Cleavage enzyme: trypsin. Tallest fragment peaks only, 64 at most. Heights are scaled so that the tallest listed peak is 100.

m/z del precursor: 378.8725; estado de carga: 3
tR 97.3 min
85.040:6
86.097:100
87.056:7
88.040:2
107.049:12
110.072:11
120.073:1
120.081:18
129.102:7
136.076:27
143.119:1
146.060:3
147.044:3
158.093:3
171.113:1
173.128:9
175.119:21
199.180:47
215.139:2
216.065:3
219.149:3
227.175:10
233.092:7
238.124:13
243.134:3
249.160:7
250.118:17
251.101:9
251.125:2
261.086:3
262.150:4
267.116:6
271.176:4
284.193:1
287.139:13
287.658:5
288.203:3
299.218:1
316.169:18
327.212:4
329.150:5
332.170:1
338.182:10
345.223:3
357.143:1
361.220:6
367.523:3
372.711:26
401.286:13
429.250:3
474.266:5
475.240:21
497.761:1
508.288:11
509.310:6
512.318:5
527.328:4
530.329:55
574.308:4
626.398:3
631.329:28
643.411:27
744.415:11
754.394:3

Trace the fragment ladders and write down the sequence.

Converting the precursor at m/z 378.8725 (3+) to neutral mass gives 1133.596 Da.

The y ladder begins at 19.018 (water plus a proton) and is read from the C-terminus:
y1 175.119: +156.101 = R
y2 338.182: +163.063 = Y
y3 475.240: +137.058 = H
y4 574.308: +99.068 = V
y5 631.329: +57.021 = G
y6 744.415: +113.086 = L/I
Going from the last y ion to the whole peptide (MH+): 390.19 = an unassigned stretch

The steps fix [390.19 Da]LGVHYR, where a mass stands for residues that they leave open. Any L could be I.

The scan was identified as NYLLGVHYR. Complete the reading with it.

390.19: NYL, 390.190 by calculation
Peptide mass: 1133.598 Da (calculated).

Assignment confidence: confident, 99%
Peak annotations: imm. L/I 86.10; a1 87.06; imm. H 110.07; imm. Y 136.08; LG-CO internal 143.12; y1-NH3 158.09; LG internal 171.11; y1 175.12; LL-CO internal 199.18; LL internal 227.18; y3++ 238.12; a2 250.12; b2-NH3 261.09; y4++ 287.66; y5++ 316.17; y2 338.18; y6++ 372.71; y7++ 429.25; y3 475.24; y4 574.31; y5 631.33; y6 744.42
Looks chimeric with: RAVISVFVSR [z=3] - y2 262.15; b3 327.21; y3 361.22; y4 508.29; b5 527.33; b6 626.40